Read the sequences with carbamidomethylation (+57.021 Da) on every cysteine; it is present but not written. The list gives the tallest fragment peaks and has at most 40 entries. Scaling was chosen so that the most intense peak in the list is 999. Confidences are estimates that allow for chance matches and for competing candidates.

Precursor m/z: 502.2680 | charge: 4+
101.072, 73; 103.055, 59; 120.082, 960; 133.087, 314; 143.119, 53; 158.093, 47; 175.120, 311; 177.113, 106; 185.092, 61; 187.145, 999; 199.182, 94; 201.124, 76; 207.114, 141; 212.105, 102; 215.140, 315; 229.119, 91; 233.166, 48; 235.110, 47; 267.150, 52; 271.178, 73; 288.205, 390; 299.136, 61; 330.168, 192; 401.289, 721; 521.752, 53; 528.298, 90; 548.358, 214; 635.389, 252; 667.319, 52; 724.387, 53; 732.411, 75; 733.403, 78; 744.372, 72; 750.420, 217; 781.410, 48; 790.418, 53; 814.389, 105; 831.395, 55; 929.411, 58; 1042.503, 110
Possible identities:
1. TLDPNSPRDFIDSFLIR [99%]
Modified residues: none | Elemental formula: C90H140N24O28 | Calculated monoisotopic mass: 2005.0269 Da | Measured neutral mass: 2005.043 Da | Residues the ladder does not order: T1-L2, S6-I11
Fragment ions: 120.082 Imm-F, 158.093 y1-NH3, 175.120 y1, 185.092 int. SP, 187.145 a2, 201.124 int. LD-CO, 207.114 int. SF-CO, 212.105 int. PN, 215.140 b2, 229.119 int. LD, 235.110 int. SF, 271.178 y2-NH3, 288.205 y2, 299.136 int. PNS, 330.168 b3, 401.289 y3, 548.358 y4, 635.389 y5, 667.319 int. PNSPRD, 724.387 y12-H2O++, 732.411 y6-H2O, 733.403 y12++, 744.372 int. PRDFID, 750.420 y6, 781.410 y13-H2O++, 790.418 y13++

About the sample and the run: Organism(s): Homo sapiens. Conditions of this sample: method: Q Exactive, LC-MS/MS. The proteins had been digested by trypsin. Fragmentation: HCD.